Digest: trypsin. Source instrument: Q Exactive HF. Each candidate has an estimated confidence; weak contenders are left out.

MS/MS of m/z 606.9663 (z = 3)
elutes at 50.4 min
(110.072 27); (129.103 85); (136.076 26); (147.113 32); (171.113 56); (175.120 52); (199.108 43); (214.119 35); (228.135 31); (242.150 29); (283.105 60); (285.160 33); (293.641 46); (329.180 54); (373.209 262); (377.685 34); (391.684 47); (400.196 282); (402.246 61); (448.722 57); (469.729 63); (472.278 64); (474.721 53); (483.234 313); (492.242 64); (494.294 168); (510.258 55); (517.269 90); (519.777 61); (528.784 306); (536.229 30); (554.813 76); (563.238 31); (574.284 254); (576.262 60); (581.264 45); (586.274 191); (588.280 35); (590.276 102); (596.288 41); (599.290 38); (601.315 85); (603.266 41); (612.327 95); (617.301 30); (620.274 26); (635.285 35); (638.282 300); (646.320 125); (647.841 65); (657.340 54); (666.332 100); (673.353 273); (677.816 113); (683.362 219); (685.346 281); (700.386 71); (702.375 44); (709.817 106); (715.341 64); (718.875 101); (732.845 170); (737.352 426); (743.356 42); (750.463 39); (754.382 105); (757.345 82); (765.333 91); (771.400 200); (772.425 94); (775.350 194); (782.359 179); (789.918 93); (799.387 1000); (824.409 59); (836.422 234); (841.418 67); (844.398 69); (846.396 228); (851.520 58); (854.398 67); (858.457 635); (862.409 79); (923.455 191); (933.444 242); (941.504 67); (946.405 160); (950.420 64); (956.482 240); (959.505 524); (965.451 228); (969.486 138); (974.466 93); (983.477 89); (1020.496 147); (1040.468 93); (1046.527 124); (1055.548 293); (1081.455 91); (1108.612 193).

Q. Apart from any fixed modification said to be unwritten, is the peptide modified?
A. Yes. Modification(s): oxidation on M13.

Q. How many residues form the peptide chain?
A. Number of residues: 16.

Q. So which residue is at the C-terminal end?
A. Lysine (K).

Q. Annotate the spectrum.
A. 147.11 [y1 +K], 581.26 [y5], 638.28 [y6 +G], 737.35 [y7 +V], 836.42 [y8 +V], 923.46 [y9 +S], 1020.50 [y10 +P], 841.42 [y15²⁺], 586.27 [b4], 293.64 [b4²⁺], 685.35 [b5 +V], 799.39 [b6 +N], 400.20 [b6²⁺], 448.72 [b7²⁺ +P], 983.48 [b8 +S], 492.24 [b8²⁺], 129.10 [y1-H2O], 329.18 [y3-H2O], 574.28 [y6-CH4SO], 620.27 [y6-H2O], 673.35 [y7-CH4SO], 772.43 [y8-CH4SO], 782.36 [b6-NH3], 391.68 [b6-NH3²⁺], 965.45 [b8-H2O], 483.23 [b8-H2O²⁺], 110.07 [imm H], 136.08 [imm Y]

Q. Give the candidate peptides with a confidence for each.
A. HRYEVNPSVVGSM[+15.9949]EAK
ID confidence: 99%

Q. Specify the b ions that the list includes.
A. b4, b5, b6, b7 and b8.

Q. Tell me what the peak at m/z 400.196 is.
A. That's b6²⁺ at m/z 400.196, in other words the first 6 residues (HRYEVN), charge 2+.

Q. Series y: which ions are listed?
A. y1, y5, y6, y7, y8, y9, y10 and y15.